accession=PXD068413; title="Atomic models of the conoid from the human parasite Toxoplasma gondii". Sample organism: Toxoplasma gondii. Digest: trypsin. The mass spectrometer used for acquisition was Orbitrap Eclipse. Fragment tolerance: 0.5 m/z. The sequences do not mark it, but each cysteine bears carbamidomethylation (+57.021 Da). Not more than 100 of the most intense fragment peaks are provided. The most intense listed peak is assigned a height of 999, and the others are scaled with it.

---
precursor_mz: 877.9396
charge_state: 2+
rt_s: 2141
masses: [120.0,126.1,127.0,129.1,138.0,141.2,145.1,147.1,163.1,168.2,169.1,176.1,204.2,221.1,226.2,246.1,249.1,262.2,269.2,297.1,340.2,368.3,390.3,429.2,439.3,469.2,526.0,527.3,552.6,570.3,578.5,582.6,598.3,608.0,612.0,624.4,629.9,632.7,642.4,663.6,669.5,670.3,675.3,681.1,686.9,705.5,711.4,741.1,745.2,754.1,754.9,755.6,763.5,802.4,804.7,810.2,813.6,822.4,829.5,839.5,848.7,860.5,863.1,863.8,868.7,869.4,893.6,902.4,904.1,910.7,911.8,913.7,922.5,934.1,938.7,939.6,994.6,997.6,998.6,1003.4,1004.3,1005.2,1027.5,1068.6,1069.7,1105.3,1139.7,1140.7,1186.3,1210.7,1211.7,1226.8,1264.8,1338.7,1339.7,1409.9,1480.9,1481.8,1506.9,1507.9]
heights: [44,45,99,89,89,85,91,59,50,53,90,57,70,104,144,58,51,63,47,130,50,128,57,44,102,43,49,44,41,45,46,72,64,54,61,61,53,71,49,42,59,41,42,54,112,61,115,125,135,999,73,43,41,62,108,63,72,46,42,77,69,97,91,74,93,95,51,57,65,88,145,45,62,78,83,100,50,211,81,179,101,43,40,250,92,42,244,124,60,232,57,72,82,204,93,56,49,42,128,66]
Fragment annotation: 129.1 y1-H2O, 147.1 y1, 221.1 a2, 249.1 b2, 262.2 y2, 390.3 y3, 624.4 y5, 669.5 b8-H2O, 705.5 y15(2+), 711.4 y6, 754.1 y16(2+), 804.7 y17(2+), 822.4 y7-NH3, 839.5 y7, 910.7 y8, 997.6 y9, 998.6 y9 13C, 1027.5 b12-NH3, 1068.6 y10, 1069.7 y10 13C, 1139.7 y11, 1140.7 y11 13C, 1210.7 y12, 1211.7 y12 13C, 1338.7 y14, 1339.7 y14 13C, 1506.9 y16, 1507.9 y16 13C
Peptide: FTPAGAAAASAQSSFKDK
Chance of being right: 99%
Formula: C77H119N21O26
Precursor error: +0.6 ppm
Explained intensity: 43%
From protein: Transmembrane protein (TGME49_313080, A0A125YIQ9)
Precursor neutral mass: 1753.865 Da
Order not fixed by the main ion series: G5-A6, S14-F15